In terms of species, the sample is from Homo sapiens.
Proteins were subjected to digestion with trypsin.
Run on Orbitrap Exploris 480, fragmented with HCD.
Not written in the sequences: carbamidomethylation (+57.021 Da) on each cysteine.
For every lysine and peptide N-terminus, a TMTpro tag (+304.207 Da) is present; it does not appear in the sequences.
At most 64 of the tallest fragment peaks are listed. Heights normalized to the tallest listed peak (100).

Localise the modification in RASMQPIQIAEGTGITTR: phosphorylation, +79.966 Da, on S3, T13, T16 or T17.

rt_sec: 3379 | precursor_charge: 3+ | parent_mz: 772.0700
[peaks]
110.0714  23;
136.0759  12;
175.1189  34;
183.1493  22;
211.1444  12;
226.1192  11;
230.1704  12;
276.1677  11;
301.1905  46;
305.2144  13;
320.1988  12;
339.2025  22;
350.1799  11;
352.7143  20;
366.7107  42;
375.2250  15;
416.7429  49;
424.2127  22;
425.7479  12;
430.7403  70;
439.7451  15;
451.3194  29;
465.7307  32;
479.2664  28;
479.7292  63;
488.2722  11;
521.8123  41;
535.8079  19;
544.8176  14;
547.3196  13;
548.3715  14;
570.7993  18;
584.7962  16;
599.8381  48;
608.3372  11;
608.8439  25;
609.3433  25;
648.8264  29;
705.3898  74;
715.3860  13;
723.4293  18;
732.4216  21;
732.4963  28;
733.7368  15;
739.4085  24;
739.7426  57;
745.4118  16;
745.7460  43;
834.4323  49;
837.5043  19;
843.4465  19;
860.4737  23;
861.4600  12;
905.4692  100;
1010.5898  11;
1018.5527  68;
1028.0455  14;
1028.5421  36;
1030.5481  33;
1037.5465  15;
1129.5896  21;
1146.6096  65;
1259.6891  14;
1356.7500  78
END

So it is S3: RAS[Phospho]MQPIQIAEGTGITTR. Fits S3, not T13: y7 at 705.3898, y9 at 905.4692 and y13 at 1356.7500. When tested against y7 at 705.3898, y9 at 905.4692 and y13 at 1356.7500, the placement at S3 holds and the placement at T16 does not. y7 at 705.3898, y9 at 905.4692 and y13 at 1356.7500: consistent with S3, not with T17.

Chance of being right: 0.99
Peak labels: {"y1": 175.1189, "PI-CO internal": 183.1493, "PI internal": 211.1444, "QP internal": 226.1192, "y2": 276.1677, "b3-H3PO4(2+)": 301.1905, "intact tag": 305.2144, "QPI internal": 339.2025, "b3(2+)": 350.1799, "b4-H3PO4(2+)": 366.7107, "b5-H3PO4(2+)": 430.7403, "b6-H3PO4(2+)": 479.2664, "b5(2+)": 479.7292, "b7-H3PO4(2+)": 535.8079, "y5": 547.3196, "b7(2+)": 584.7962, "b8-H3PO4(2+)": 599.8381, "b8(2+)": 648.8264, "y7": 705.3898, "b4-H3PO4": 732.4216, "precursor-H3PO4(3+)": 739.4085, "precursor-H3PO4(3+) iso1": 739.7426, "y8": 834.4323, "b5-H3PO4": 860.4737, "y9": 905.4692, "y10": 1018.5527, "y11-NH3": 1129.5896, "y11": 1146.6096, "y12": 1259.6891, "y13": 1356.7500}